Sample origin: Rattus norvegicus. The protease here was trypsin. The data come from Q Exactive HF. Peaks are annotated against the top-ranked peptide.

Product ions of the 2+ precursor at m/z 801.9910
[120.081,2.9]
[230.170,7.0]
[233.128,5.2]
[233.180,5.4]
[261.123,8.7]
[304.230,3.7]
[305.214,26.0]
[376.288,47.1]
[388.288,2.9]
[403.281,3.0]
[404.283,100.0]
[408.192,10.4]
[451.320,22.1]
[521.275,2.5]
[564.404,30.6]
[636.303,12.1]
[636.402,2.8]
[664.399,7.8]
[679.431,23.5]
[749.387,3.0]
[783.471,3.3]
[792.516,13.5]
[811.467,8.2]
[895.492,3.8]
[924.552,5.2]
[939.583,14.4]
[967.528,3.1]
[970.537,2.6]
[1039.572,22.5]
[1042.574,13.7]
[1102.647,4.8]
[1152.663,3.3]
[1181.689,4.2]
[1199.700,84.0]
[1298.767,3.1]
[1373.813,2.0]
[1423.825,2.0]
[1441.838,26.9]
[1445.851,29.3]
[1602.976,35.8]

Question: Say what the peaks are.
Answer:
m/z 120.081: immonium F
m/z 233.128: internal PY-CO
m/z 261.123: internal PY
m/z 305.214: intact tag
m/z 376.288: a_1
m/z 404.283: b_1
m/z 408.192: internal PYF
m/z 451.320: y_1
m/z 521.275: internal PYFI
m/z 564.404: y_2
m/z 636.303: internal PYFID
m/z 636.402: a_3
m/z 664.399: b_3
m/z 679.431: y_3
m/z 749.387: internal PYFIDL
m/z 783.471: a_4
m/z 792.516: y_4
m/z 811.467: b_4
m/z 924.552: b_5
m/z 939.583: y_5
m/z 1039.572: b_6
m/z 1102.647: y_6
m/z 1152.663: b_7
m/z 1181.689: y_7-H2O
m/z 1199.700: y_7
m/z 1602.976: precursor

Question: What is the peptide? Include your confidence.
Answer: [TMTpro]-VPYFIDLK[TMTpro] (confidence 0.99)